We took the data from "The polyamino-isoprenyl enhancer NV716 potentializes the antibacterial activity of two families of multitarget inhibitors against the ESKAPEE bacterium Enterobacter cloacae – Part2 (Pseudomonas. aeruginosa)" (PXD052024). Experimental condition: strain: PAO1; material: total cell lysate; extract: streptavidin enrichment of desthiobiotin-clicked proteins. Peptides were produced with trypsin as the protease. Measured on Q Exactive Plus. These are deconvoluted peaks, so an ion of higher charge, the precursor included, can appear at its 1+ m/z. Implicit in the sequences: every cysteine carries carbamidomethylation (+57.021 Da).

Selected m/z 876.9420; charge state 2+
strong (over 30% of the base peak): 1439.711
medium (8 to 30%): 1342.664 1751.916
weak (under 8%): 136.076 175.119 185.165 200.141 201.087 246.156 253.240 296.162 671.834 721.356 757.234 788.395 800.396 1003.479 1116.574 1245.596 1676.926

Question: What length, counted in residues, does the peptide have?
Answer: It has 15 residues.

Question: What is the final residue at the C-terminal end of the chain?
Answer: Arginine, written R.

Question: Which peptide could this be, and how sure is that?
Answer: AELPPELNLDEQQTR 99%

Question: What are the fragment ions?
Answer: 175.119 is y1 | 201.087 is b2 | 296.162 is b3-H2O | 671.834 is y11++ | 1003.479 is y8 | 1116.574 is y9 | 1245.596 is y10 | 1342.664 is y11 | 1439.711 is y12

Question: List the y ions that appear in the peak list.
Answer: y1, y8, y9, y10, y11 and y12.

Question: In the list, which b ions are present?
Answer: b2.